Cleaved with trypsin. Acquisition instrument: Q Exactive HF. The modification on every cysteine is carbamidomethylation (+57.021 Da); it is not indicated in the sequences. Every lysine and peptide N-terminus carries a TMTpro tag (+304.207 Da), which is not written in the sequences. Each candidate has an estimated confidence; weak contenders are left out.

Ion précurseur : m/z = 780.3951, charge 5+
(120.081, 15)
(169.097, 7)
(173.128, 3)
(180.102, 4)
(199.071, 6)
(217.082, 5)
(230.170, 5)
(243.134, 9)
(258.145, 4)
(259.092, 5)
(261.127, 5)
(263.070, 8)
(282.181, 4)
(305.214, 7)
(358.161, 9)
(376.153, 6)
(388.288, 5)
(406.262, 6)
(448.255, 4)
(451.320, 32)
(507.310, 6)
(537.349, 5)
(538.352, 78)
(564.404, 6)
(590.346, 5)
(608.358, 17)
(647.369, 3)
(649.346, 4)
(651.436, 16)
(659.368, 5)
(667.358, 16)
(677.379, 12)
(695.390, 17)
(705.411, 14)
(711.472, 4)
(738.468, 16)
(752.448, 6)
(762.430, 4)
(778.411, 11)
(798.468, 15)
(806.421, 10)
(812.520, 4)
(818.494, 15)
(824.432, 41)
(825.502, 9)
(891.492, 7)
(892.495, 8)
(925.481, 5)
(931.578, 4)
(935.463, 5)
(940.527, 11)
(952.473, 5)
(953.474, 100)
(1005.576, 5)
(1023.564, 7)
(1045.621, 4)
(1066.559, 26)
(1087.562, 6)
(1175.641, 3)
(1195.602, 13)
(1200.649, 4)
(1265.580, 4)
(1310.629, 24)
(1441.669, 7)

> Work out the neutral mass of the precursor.
The value is 3896.939 Da, the product of (m/z − 1.00728) and 5.

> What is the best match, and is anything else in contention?
TTTSEELEDMLESGNPAIFASGIIM(+15.99)DSSISK
Confidence: 0.99

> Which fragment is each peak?
120.08 → F immonium
169.10 → internal PA
199.07 → internal SE-H2O
217.08 → internal SE
243.13 → internal EL
258.15 → internal SGI
259.09 → internal EE
261.13 → internal IM(+15.99)
263.07 → internal M(+15.99)D
282.18 → internal PAI
305.21 → tag ion
358.16 → internal LED
376.15 → internal IM(+15.99)D
406.26 → b1
451.32 → y1
507.31 → b2
538.35 → y2
590.35 → b3-H2O
608.36 → b3
651.44 → y3
677.38 → b4-H2O
695.39 → b4
738.47 → y4
806.42 → b5-H2O
824.43 → b5
825.50 → y5
925.48 → a6
935.46 → b6-H2O
940.53 → y6
953.47 → b6
1023.56 → y7-CH4SO
1066.56 → b7
1087.56 → y7
1195.60 → b8
1200.65 → y8
1310.63 → b9
1441.67 → b10
Looks chimeric with: VNEMIIGGGMAFTFLK (3+, m/z 779.44): y2 564.40, b3 647.37, y3 711.47, b4 778.41, y4 812.52, b5 891.49, b9 1175.64